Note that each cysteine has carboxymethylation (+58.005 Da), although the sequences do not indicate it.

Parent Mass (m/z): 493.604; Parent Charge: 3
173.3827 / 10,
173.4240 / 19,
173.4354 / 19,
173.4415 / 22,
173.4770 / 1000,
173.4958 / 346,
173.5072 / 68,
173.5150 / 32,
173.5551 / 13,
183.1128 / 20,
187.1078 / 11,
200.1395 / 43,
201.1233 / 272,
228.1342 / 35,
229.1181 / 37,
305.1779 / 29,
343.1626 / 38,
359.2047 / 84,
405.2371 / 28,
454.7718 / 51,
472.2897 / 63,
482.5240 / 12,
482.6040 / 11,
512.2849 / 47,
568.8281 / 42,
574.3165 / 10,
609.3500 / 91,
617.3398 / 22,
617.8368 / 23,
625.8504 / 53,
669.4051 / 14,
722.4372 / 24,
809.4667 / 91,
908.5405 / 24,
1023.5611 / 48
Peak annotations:
* 201.1233 = a2
* 609.3500 = y5
* 809.4667 = y7
* 359.2047 = y3
* 472.2897 = y4
* 625.8504 = y11^2
* 454.7718 = y8^2
* 1023.5611 = y9
* 512.2849 = y9^2
* 568.8281 = y10^2
* 343.1626 = b3
* 229.1181 = b2
* 228.1342 = y4-NH3^2
* 305.1779 = y5^2
* 405.2371 = y7^2
* 908.5405 = y8
* 722.4372 = y6
* 617.8368 = y11-NH3^2 isotope
* 617.3398 = y11-NH3^2
Match: DLNLDVSIHLPSR
Match probability: 99%
Calculated mass: 1477.7889 Da
Neutral mass: 1477.790 Da

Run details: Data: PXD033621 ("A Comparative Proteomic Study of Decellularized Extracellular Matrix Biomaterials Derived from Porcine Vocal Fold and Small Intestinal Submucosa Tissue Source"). Derived from Sus scrofa. Sample details: material: small intestinal submucosa; treatment: decellularized (commercial). Protease for the digest: trypsin. Which instrument? Orbitrap Fusion.